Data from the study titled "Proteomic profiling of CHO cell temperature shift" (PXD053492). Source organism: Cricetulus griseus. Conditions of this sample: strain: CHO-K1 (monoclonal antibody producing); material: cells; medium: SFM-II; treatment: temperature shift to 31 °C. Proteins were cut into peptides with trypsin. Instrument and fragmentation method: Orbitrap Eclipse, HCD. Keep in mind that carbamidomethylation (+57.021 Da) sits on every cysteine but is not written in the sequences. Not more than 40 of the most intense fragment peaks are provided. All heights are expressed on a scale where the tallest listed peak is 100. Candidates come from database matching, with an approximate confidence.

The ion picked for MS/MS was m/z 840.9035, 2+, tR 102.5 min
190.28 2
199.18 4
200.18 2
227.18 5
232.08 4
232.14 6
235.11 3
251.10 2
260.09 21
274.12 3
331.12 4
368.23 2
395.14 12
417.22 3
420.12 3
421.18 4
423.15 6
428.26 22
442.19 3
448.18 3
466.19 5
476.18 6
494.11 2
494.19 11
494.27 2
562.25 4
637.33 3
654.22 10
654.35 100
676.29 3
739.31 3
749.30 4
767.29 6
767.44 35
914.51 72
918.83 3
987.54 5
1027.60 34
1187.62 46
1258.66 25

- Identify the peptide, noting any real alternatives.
  1. SGDYACIFLPEPVGR (prob. 99%)

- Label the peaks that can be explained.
  AC internal at 232.08, y2+ at 232.14, YA internal at 235.11, b3+ at 260.09, CI internal at 274.12, b4+ at 423.15, y4+ at 428.26, a5+ at 466.19, b5-H2O+ at 476.18, b5+ at 494.19, y6-NH3+ at 637.33, b6+ at 654.22, y6+ at 654.35, a7+ at 739.31, b7-H2O+ at 749.30, b7+ at 767.29, y7+ at 767.44, y8+ at 914.51, y9+ at 1027.60, y10+ at 1187.62, y11+ at 1258.66

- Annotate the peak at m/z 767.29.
  The m/z 767.29 peak is b7+, meaning the first 7 residues (SGDYACI), charge 1+.

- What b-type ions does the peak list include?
  b3, b4, b5, b6 and b7.

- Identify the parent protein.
  Basigin (BSG, Q99PA3), residues 61 to 75 (other genes whose proteins hold it: 4).